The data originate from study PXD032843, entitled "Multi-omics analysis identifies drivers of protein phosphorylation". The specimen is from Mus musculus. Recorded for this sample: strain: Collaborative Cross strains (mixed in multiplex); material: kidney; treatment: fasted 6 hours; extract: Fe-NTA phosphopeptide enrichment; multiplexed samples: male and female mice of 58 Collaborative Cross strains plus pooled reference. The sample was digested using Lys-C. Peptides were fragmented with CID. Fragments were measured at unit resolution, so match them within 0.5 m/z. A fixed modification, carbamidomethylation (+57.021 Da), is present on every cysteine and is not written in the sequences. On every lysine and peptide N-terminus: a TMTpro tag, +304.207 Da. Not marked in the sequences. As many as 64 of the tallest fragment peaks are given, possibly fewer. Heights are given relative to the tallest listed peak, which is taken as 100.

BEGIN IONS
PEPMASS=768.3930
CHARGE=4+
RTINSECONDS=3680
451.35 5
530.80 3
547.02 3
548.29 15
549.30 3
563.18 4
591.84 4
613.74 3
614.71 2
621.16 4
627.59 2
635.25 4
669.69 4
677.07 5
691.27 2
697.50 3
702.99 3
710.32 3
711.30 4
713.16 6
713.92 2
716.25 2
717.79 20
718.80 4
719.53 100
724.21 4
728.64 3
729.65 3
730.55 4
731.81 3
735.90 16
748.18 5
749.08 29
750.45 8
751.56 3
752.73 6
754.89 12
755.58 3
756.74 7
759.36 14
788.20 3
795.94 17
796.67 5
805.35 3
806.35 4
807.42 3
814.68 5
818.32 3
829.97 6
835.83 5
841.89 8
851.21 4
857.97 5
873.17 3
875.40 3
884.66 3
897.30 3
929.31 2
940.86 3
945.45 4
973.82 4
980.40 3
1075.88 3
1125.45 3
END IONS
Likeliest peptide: AQS[Phospho]LIDLGSSSSTSSTASLSGNSPK [uncertain, 40%] / AQSLIDLGSSSSTSSTASLS[Phospho]GNSPK [outside chance, 10%] / AQSLIDLGSSSSTSS[Phospho]TASLSGNSPK [outside chance, 10%] / AQSLIDLGSSSSTSSTAS[Phospho]LSGNSPK [outside chance, 10%]
These differ only in where the modification sits.
Neutral mass: 3069.543 Da
Ions assigned, assuming the first:
y_1 451.35
y_2 548.29
y_2 13C 549.30
y_4 749.08
y_5 806.35
b_5 897.30
b_7 1125.45